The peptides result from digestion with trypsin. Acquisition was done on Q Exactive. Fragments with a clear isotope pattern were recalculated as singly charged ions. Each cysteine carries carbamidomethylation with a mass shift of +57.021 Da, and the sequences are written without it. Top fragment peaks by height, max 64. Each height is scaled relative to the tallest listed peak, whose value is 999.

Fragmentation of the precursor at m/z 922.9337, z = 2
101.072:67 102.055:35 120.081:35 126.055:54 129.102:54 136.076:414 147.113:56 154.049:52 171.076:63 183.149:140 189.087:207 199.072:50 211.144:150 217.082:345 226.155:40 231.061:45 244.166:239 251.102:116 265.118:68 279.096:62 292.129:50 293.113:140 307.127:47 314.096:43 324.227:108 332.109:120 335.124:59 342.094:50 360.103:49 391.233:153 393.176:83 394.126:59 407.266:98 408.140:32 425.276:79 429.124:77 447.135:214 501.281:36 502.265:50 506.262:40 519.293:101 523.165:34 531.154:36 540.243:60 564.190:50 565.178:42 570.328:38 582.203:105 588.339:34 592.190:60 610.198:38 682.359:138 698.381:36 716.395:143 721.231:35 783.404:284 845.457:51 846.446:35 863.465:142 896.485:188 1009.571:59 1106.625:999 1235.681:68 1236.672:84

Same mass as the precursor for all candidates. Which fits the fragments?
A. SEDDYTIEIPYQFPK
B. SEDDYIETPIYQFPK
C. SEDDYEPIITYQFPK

SEDDYEPIITYQFPK, option C. How many b and y ions match? 10 for A, 10 for B and 13 for C.

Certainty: firm
Annotated peaks: 101.072 [imm Q], 102.055 [imm E], 120.081 [imm F], 129.102 [y1-H2O], 136.076 [imm Y], 147.113 [y1], 183.149 [internal PI-CO], 189.087 [a2], 199.072 [b2-H2O], 211.144 [internal PI], 217.082 [b2], 226.155 [y2-H2O], 231.061 [internal DD], 244.166 [y2], 251.102 [internal DY-CO], 265.118 [internal TY], 279.096 [internal DY], 292.129 [internal YQ], 293.113 [internal YE], 314.096 [b3-H2O], 324.227 [internal PII], 332.109 [b3], 342.094 [internal EDD-H2O], 360.103 [internal EDD], 391.233 [y3], 393.176 [internal TYQ], 394.126 [internal DDY], 408.140 [internal DYE], 425.276 [internal PIIT], 429.124 [b4-H2O], 447.135 [b4], 501.281 [y4-H2O], 502.265 [y4-NH3], 506.262 [internal ITYQ], 519.293 [y4], 523.165 [internal EDDY], 540.243 [internal TYQF], 582.203 [a5], 588.339 [internal PIITY], 592.190 [b5-H2O], 610.198 [b5], 682.359 [y5], 716.395 [internal PIITYQ], 721.231 [b6-H2O], 783.404 [y6], 896.485 [y7], 1009.571 [y8], 1106.625 [y9]